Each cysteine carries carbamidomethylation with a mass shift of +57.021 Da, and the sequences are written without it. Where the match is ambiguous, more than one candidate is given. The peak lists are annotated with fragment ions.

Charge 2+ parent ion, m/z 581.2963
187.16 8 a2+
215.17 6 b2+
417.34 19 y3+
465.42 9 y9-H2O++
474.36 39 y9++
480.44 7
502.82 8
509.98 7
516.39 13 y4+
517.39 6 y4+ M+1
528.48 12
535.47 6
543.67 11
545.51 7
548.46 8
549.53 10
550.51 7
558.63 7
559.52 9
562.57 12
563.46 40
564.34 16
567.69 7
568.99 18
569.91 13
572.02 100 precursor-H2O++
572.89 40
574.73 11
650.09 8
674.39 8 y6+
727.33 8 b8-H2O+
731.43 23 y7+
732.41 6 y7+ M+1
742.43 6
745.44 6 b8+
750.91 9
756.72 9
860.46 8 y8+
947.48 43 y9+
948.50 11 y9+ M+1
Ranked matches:
* TISEGSAVNQR | 0.99
Modified residues: none
Calculated monoisotopic mass: 1160.5786 Da
Error: -0.4 ppm
Explained intensity: 52%
Bonds covered: 6 of 10
Protein: Sulfatase N-terminal domain-containing protein (A0A8W8KVB4)
Order not shown by the fragments: T1-I2, S6-A7, N9-R11

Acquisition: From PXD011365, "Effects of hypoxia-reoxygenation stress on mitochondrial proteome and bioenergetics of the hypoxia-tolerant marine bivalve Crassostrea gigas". The biological source of the sample is Magallana gigas. Sample conditions: material: gill mitochondria; extract: phosphoprotein-enriched mitochondrial proteins. The protein sample was treated with trypsin for digestion. Fragments were measured at unit resolution, so match them within 0.5 m/z.